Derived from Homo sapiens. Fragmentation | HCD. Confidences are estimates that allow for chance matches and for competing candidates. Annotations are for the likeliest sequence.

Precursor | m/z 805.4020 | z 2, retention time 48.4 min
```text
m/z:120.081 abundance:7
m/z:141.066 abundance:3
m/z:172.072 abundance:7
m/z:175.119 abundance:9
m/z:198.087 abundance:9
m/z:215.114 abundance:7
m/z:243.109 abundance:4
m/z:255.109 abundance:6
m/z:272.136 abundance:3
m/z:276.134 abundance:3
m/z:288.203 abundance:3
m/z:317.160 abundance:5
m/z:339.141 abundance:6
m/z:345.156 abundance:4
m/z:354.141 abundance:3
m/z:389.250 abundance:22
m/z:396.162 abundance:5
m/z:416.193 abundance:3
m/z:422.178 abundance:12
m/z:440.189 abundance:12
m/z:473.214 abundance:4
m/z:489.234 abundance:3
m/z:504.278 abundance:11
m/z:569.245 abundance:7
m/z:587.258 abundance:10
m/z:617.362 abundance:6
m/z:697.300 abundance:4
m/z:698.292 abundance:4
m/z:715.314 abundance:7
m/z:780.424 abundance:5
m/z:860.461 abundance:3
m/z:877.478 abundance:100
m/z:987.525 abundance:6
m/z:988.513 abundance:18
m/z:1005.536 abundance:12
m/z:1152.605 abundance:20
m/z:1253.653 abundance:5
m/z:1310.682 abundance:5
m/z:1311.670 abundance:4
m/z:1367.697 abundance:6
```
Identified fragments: 175.119: y1 +R | 288.203: y2 +L | 389.250: y3 +T | 504.278: y4 +D | 617.362: y5 +L | 780.424: y6 +Y | 877.478: y7 +P | 1005.536: y8 +Q | 1152.605: y9 +F | 1253.653: y10 +T | 1310.682: y11 +G | 1367.697: y12 +G | 172.072: b3 +GGG | 243.109: b4 +A | 987.525: y8-H2O | 988.513: y8-NH3 | 339.141: b6-H2O | 440.189: b7-H2O | 587.258: b8-H2O | 715.314: b9-H2O | 215.114: a4 | 276.134: internal FQ | 489.234: internal PYLD | 120.081: imm F
Interpretation: GGGAGGTFQPYLDTLR (99%)
Modifications: none
Monoisotopic mass: 1608.7896 Da
Matched intensity: 78%
Bonds covered: 13 of 15
Source protein: Signal recognition particle receptor subunit beta (SRPRB, Q9Y5M8)
Position in protein: 12-27
Observed mass: 1608.789 Da